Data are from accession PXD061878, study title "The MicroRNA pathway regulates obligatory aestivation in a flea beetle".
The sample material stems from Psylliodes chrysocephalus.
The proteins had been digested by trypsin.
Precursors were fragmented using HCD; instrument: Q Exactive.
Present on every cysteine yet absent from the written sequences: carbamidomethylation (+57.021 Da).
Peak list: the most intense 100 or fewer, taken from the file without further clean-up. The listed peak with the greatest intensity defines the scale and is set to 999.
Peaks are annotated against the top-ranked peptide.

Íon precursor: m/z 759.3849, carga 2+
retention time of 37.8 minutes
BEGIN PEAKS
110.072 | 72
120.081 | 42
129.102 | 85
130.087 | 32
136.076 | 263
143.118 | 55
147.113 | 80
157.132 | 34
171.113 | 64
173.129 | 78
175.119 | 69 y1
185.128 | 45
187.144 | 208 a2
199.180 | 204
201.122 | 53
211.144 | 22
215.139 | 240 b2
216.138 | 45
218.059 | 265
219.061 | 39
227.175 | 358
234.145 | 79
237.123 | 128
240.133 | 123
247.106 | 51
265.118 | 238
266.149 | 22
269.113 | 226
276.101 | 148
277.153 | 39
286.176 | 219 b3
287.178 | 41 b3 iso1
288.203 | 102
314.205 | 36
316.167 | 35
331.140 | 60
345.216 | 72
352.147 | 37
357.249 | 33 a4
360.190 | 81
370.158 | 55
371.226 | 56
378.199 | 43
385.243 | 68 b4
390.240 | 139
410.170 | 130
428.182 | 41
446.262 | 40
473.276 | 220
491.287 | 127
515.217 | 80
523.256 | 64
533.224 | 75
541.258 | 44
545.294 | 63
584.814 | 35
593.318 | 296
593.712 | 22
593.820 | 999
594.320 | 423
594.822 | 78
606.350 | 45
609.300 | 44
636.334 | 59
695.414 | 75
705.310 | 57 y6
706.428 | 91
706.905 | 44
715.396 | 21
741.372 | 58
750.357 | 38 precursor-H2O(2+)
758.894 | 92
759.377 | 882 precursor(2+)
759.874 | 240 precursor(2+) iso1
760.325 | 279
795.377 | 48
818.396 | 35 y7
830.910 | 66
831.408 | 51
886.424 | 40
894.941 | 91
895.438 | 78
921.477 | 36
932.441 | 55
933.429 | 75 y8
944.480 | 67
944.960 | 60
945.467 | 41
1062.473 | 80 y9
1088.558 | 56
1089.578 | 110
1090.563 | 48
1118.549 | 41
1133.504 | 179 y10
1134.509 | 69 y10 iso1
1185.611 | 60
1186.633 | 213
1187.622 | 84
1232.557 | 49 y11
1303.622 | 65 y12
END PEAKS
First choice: TLAVAEDLTENGER
P(correct): 90%
Modified residues: none
Calculated mass: 1516.7369 Da
Precursor mass error: +12.1 ppm
Intensity explained: 24%
Cleavages seen: 8 of 13
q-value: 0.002
Order not shown by the fragments: T1-L2, T9-E13